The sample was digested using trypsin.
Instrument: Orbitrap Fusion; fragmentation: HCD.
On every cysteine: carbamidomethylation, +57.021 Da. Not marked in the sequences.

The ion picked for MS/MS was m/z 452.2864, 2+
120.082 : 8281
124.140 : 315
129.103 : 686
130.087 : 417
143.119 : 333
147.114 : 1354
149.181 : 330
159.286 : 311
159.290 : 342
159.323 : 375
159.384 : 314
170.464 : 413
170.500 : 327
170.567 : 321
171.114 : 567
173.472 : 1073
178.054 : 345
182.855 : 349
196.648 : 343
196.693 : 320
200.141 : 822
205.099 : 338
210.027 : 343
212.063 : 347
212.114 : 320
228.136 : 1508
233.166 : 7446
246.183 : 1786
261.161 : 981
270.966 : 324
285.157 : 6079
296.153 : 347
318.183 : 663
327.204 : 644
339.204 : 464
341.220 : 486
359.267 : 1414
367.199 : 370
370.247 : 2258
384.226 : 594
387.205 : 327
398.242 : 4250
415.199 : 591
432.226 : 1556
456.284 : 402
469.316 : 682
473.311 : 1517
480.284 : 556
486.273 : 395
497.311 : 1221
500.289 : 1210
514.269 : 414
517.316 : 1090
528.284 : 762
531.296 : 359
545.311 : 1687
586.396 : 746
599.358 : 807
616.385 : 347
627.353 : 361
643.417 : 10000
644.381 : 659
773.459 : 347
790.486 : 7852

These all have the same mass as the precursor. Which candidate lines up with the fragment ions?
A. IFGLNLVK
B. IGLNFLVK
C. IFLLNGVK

It's A: IFGLNLVK. Ion types: b and y; matched: 10 for A, 7 for B and 5 for C.

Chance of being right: 99%
Ion assignments:
147.114: y1
246.183: y2
359.267: y3
473.311: y4
586.396: y5
643.417: y6
790.486: y7
261.161: b2
318.183: b3
545.311: b5
129.103: y1-H2O
130.087: y1-NH3
456.284: y4-NH3
773.459: y7-NH3
528.284: b5-NH3
233.166: a2
517.316: a5
143.119: internal GL-CO
171.114: internal GL
200.141: internal LN-CO
205.099: internal FG
228.136: internal LN
285.157: internal GLN
327.204: internal NLV
341.220: internal LNL
398.242: internal GLNL
432.226: internal FGLN
120.082: imm(F)